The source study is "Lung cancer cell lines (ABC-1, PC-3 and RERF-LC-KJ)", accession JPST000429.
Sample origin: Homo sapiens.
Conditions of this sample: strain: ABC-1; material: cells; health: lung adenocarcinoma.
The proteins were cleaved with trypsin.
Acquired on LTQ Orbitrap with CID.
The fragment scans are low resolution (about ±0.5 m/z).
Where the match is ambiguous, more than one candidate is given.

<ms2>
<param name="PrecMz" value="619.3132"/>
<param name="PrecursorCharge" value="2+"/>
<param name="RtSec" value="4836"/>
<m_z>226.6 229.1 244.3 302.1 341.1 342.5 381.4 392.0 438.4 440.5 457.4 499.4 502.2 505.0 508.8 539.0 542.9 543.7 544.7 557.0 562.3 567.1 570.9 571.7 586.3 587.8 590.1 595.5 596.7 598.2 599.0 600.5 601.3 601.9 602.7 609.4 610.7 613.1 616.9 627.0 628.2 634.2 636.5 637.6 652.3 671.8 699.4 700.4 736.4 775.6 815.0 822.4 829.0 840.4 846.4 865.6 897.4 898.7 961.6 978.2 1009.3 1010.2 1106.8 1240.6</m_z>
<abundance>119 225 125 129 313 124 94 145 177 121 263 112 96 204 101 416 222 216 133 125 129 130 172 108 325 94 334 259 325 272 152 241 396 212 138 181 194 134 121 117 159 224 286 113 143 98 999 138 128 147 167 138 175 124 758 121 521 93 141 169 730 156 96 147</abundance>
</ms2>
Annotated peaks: y4 at 586.3; y5 at 699.4; y6 at 846.4; b2 at 229.1; b3 at 392.0; b5 at 652.3; y5-18^2 at 341.1; b5-18 at 634.2; y5 M+1 at 700.4
Call: IDYFLEYFK
Confidence: high
Modified residues: none
Formula: C63H84N10O16
Calculated monoisotopic mass: 1236.6067 Da
Explained intensity: 24%
Protein match: Metastasis-associated in colon cancer protein 1 (MACC1, Q6ZN28)
Residues: 566-574
Species: Homo sapiens